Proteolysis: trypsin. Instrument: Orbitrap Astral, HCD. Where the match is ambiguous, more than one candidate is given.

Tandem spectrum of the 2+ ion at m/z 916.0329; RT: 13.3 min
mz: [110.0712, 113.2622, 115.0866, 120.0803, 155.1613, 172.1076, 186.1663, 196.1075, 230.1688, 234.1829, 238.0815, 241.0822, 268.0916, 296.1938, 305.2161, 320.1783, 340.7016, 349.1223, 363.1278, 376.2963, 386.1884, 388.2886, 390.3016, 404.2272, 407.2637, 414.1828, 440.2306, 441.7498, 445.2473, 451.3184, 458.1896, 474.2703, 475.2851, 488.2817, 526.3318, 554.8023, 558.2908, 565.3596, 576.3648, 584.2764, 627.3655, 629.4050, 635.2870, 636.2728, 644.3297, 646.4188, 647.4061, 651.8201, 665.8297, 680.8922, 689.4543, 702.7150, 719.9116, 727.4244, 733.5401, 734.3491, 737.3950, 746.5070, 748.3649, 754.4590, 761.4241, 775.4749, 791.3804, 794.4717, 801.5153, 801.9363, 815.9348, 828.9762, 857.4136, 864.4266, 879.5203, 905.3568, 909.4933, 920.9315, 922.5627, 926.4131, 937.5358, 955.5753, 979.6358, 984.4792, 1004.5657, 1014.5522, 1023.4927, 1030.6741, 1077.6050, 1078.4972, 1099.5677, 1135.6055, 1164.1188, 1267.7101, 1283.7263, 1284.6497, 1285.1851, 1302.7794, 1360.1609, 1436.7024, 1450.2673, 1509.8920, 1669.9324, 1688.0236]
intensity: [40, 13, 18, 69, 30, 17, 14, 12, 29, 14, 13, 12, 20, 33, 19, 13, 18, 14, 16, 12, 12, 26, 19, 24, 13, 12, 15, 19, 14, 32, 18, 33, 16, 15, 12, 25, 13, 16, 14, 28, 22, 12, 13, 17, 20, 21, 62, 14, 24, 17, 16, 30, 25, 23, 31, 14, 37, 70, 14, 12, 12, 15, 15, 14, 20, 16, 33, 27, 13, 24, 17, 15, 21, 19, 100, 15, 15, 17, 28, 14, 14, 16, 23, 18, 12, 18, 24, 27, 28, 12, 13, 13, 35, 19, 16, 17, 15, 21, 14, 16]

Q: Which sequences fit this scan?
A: (+304.21)-LGTAFDPFLGGK(+304.21) - near certain

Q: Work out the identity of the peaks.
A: 120.0803 Imm-F, 390.3016 a(1), 451.3184 y(1), 565.3596 y(3), 576.3648 b(3), 647.4061 b(4), 794.4717 b(5), 909.4933 b(6), 922.5627 y(6), 1135.6055 b(8)-H2O

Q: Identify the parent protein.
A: Heat shock protein 105 kDa (HSPH1, Q92598), residues 223 to 234.

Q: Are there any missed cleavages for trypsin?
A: It has none.

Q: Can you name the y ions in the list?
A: y1, y3 and y6.

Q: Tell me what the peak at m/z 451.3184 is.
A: The peak at m/z 451.3184 belongs to y(1), i.e. the last residue (K), charge 1+.